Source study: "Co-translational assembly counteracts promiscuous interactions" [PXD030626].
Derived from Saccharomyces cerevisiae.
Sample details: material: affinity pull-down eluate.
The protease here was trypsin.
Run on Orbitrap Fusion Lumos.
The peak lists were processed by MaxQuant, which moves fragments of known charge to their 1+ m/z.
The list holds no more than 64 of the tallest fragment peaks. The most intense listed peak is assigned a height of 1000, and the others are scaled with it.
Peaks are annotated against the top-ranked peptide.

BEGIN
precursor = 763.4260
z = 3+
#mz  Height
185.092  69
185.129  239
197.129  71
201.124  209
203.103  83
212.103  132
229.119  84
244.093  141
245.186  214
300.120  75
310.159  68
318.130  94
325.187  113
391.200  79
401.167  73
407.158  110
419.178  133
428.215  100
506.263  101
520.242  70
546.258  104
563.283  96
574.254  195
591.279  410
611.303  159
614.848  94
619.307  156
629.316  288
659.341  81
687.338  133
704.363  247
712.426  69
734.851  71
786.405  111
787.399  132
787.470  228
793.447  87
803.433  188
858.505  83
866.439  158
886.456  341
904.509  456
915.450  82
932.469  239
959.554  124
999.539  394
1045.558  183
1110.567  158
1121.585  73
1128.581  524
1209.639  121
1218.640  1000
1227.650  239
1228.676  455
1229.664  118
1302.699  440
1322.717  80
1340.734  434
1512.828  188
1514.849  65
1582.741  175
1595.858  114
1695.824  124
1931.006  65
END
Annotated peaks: y2 = 245.186, b2 = 185.129, b4 = 428.215, b5 = 591.279, b6 = 704.363, b7 = 803.433, b8 = 932.469, b9 = 1045.558, b11 = 1302.699, b13 = 1512.828, b17 = 1931.006, b5-NH3 = 574.254, b6-NH3 = 687.338, b7-NH3 = 786.405, b8-NH3 = 915.450, b14-H2O = 1595.858, a5 = 563.283, int. TTD-H2O = 300.120, int. TTD = 318.130, int. NYL = 391.200, int. ENY = 407.158, int. TTTD = 419.178, int. IENY = 520.242, int. PLTTTD = 629.316
Possible identities: {"AIENYLVELKEPLTTTDLIL": 0.99}
Modified residues: none
Elemental formula: C105H174N22O34
Theoretical neutral mass: 2287.2563 Da
Matched intensity: 35%
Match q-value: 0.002
Source protein: Methionine--tRNA ligase, cytoplasmic (MES1, P00958)
Protein positions: 108-127
Taxon: Saccharomyces cerevisiae
Peptide ends: one end was not made by the enzyme
Residues whose order the peaks leave open: A1-I2, E3-N4, K10-E11, P12-L13, T14-D17